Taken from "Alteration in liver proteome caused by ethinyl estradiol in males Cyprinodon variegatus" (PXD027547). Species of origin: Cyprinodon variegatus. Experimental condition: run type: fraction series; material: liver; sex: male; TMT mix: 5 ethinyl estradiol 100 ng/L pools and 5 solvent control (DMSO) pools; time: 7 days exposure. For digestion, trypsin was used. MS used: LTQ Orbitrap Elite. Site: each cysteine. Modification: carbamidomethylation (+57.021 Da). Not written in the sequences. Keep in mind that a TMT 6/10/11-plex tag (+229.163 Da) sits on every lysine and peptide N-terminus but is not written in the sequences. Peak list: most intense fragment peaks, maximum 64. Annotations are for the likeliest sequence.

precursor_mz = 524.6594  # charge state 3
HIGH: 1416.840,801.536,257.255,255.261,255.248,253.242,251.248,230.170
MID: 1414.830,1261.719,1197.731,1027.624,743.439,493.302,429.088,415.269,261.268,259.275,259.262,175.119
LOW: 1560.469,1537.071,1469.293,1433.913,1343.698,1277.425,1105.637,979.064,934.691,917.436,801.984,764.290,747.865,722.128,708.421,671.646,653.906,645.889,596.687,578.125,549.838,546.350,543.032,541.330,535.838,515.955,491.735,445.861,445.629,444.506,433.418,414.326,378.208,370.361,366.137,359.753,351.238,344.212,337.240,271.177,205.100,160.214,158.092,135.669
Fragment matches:
175.12: y1+ +R
743.44: y7+
344.21: b1+ +N
351.24: b2++ +K
415.27: b3++ +Q
1027.62: b5+ +PT
549.84: b6++ +A
1197.73: b7+ +V
158.09: y1-NH3+
271.18: y2-NH3+
541.33: b6-NH3++
801.54: a3+
230.17: intact tag
Peptide: NKQPTAVSIR
Confidence: secure, 99%
Next best: none in contention
Modifications: only the fixed ones
Formula: C63[13C]8H124N18[15N]2O19
Calculated mass: 1570.9561 Da
Share of listed intensity explained: 23%
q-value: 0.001
Protein: Chromatin target of PRMT1a (A0A3Q2EEE3)
Protein positions: 29-38
Organism: Cyprinodon variegatus
Observed mass: 1570.956 Da